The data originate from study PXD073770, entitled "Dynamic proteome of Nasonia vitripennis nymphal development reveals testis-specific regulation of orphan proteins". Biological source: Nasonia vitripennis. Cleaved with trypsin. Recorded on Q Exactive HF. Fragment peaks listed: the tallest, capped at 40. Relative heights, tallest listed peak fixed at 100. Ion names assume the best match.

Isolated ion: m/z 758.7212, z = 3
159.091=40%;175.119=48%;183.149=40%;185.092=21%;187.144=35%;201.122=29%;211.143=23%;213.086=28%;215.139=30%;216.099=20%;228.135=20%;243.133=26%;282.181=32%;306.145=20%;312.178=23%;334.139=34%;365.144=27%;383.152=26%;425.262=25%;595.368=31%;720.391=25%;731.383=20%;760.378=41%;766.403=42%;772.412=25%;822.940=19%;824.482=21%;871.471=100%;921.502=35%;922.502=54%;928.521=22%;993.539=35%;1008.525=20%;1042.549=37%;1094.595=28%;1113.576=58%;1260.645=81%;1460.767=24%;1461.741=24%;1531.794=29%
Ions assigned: y1 +R (175.119); y2 +H (312.178); y3 +L (425.262); y5 +GL (595.368); y7 +TQ (824.482); y8 +W(+31.99) (1042.549); y9 +A (1113.576); y10 +F (1260.645); y12 +SI (1460.767); y13 +A (1531.794); y13++ (766.403); y14++ +I (822.940); y15++ +P (871.471); b2-H2O (213.086); internal-PI-CO (183.149); internal-SI (201.122); internal-PI (211.143); internal-TN (216.099); internal-PIA (282.181); W immonium (159.091)
Match: ETSTNPIASIFAW(+31.99)TQGLLHR
Chance of being right: 90%
Competing matches: none close
Mods: dioxidation on W13 | Chemical formula: C101H156N28O32 | Monoisotopic mass: 2273.1440 Da | Error: -1.0 ppm | Taxon: Nasonia vitripennis | Precursor neutral mass: 2273.142 Da | Order not fixed by the main ion series: E1-N5, S9-I10, T14-Q15, G16-L17